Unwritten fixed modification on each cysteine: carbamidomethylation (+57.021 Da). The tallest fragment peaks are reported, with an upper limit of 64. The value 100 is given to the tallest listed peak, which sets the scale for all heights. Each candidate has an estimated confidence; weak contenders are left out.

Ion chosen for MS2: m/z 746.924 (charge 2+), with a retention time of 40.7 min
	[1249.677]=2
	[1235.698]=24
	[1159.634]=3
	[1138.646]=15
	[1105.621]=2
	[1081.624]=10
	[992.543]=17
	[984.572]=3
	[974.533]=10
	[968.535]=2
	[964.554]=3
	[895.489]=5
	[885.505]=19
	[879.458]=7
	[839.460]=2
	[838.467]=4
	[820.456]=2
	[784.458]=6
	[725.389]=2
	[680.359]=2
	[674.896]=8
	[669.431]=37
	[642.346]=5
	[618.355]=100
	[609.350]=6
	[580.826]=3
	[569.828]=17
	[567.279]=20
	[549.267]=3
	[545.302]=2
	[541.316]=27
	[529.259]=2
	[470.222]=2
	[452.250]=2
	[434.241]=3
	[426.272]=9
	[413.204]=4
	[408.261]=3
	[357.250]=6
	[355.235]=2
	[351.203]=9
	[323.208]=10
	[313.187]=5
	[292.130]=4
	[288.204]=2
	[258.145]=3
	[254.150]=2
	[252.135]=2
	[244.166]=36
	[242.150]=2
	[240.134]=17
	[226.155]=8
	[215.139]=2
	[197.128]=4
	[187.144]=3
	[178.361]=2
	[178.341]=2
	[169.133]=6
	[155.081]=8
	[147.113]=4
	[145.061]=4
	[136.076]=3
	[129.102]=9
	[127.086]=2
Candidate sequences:
#1 [Carbamyl]-TLPGPVTDPSKLPK [probable]
PTMs: carbamylation on the N-terminus
Explained intensity: 79%
Observed mass: 1491.833 Da
Order not fixed by the main ion series: P9-K11
What each peak is: [(618.355, "y12 2+"), (669.431, "y6"), (244.166, "y2"), (541.316, "y10 2+"), (1235.698, "y12"), (567.279, "int PGPVTD"), (885.505, "y8"), (569.828, "y11 2+"), (240.134, "b2-H2O"), (1138.646, "y11"), (1081.624, "y10"), (426.272, "int PSKL"), (351.203, "int PGPV"), (129.102, "y1-H2O"), (155.081, "int PG"), (226.155, "y2-H2O"), (674.896, "y13 2+"), (784.458, "y7"), (169.133, "int PV-CO"), (357.250, "y3"), (609.350, "y12-H2O 2+"), (313.187, "int PSK"), (147.113, "y1"), (145.061, "b1"), (413.204, "int PVTD"), (197.128, "int PV"), (984.572, "y9"), (258.145, "b2"), (127.086, "int PG-CO"), (252.135, "int PGP"), (1249.677, "b12"), (254.150, "int GPV"), (452.250, "int PGPVT")]

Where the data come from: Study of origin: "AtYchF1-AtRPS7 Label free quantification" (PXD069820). The sample was taken from Arabidopsis thaliana. Recorded for this sample: material: whole seedlings; time: 11 days old. Proteins were digested with trypsin. Measured on Orbitrap Fusion Lumos (HCD).